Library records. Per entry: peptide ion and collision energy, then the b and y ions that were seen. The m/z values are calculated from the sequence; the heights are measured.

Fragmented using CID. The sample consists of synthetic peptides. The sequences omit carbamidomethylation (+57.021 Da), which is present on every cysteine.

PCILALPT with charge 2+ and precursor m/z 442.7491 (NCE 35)
217.118	67	y2+
258.091	8	b2+
330.202	55	y3+
371.175	14	b3+
401.239	10	y4+
484.259	7	b4+
514.324	4	y5+
555.296	38	b5+
627.408	2	y6+
668.380	100	b6+
787.438	3	y7+

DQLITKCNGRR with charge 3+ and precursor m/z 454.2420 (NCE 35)
166.114	1	y2++
175.119	3	y1+
244.093	22	b2+
251.646	1	y4++
331.220	2	y2+
331.661	2	y5++
350.205	1	b6++
357.177	9	b3+
388.242	1	y3+
395.709	4	y6++
430.221	6	b7++
446.233	29	y7++
470.261	2	b4+
487.242	5	b8++
502.775	55	y8++
559.317	100	y9++
571.309	2	b5+
593.803	2	b10++
623.346	2	y10++
662.315	1	y5+
699.404	1	b6+
859.434	1	b7+
973.477	1	b8+

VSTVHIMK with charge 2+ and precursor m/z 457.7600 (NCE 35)
147.113	7	y1+
187.108	19	b2+
264.652	1	y4++
278.153	14	y2+
288.155	2	b3+
314.186	1	y5++
364.710	59	y6++
387.224	2	b4+
391.237	16	y3+
408.226	80	y7++
524.283	11	b5+
528.296	38	y4+
627.365	30	y5+
637.367	17	b6+
728.412	100	y6+
768.407	26	b7+
815.444	39	y7+

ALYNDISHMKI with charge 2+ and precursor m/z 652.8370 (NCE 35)
260.197	12	y2+
308.168	2	y5++
348.192	3	b3+
391.237	9	y3+
422.223	2	y7++
462.235	2	b4+
479.245	6	y8++
523.242	9	b9++
528.296	9	y4+
560.776	55	y9++
577.262	25	b5+
587.290	100	b10++
615.328	20	y5+
617.318	17	y10++
690.346	9	b6+
728.412	10	y6+
777.378	3	b7+
843.439	7	y7+
914.437	6	b8+
957.482	15	y8+
1045.477	27	b9+
1120.546	9	y9+
1173.572	2	b10+

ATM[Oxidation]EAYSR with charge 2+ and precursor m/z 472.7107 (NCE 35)
173.092	10	b2+
175.119	13	y1+
262.151	19	y2+
313.151	3	y5++
320.127	4	b3+
386.668	73	y6++
425.214	100	y3+
437.192	26	y7++
449.170	19	b4+
496.251	28	y4+
520.207	15	b5+
625.294	35	y5+
683.271	11	b6+
770.303	3	b7+
772.329	16	y6+
873.377	1	y7+

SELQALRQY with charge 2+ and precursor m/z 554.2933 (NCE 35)
182.081	27	y1+
217.082	28	b2+
310.140	27	y2+
330.166	20	b3+
389.714	2	y6++
399.727	7	b7++
446.256	68	y7++
458.225	20	b4+
463.756	81	b8++
466.241	100	y3+
529.262	28	b5+
579.325	55	y4+
642.346	48	b6+
650.362	73	y5+
778.421	42	y6+
798.447	84	b7+
891.505	26	y7+
926.505	49	b8+
1020.547	1	y8+

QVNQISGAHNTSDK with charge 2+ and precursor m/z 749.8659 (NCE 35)
228.134	2	b2+
262.140	2	y2+
342.177	7	b3+
349.172	7	y3+
450.219	9	y4+
468.238	1	b9++
470.236	5	b4+
515.252	1	y10++
525.260	1	b10++
564.262	17	y5+
575.784	1	b11++
579.281	2	y11++
583.320	10	b5+
619.300	3	b12++
636.302	42	y12++
670.352	2	b6+
676.813	12	b13++
685.837	6	y13++
701.321	31	y6+
727.373	9	b7+
772.358	8	y7+
798.410	6	b8+
829.380	31	y8+
916.412	100	y9+
935.469	10	b9+
1029.496	25	y10+
1049.512	4	b10+
1150.560	6	b11+
1157.555	5	y11+
1237.592	2	b12+
1271.597	15	y12+
1352.619	5	b13+
1370.666	1	y13+

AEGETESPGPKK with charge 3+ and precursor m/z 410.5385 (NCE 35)
147.113	1	y1+
201.087	18	b2+
215.145	1	y4++
258.108	1	b3+
307.187	3	y6++
371.708	2	y7++
387.151	4	b4+
422.232	9	y8++
486.753	1	y9++
515.264	100	y10++
526.335	2	y5+
579.786	1	y11++
617.241	3	b6+
742.409	1	y7+
843.457	1	y8+

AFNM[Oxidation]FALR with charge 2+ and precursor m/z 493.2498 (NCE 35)
175.119	11	y1+
219.113	19	b2+
288.203	22	y2+
327.176	1	y5++
333.156	8	b3+
359.240	18	y3+
384.197	67	y6++
457.731	24	y7++
480.191	18	b4+
506.309	34	y4+
627.260	5	b5+
653.344	22	y5+
698.297	10	b6+
767.387	100	y6+
811.381	13	b7+
914.455	1	y7+

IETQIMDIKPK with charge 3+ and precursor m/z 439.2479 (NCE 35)
147.113	1	y1+
243.134	22	b2+
243.176	22	y4++
244.166	4	y2+
300.689	2	y5++
344.182	1	b3+
366.210	4	y6++
372.261	5	y3+
422.752	2	y7++
472.240	3	b4+
485.345	4	y4+
486.781	2	y8++
537.305	100	y9++
585.315	10	b10++
585.324	10	b5+
600.372	13	y5+
601.826	32	y10++
716.365	1	b6+
731.412	5	y6+
831.392	1	b7+
844.496	3	y7+
944.476	1	b8+
972.555	1	y8+
1072.571	1	b9+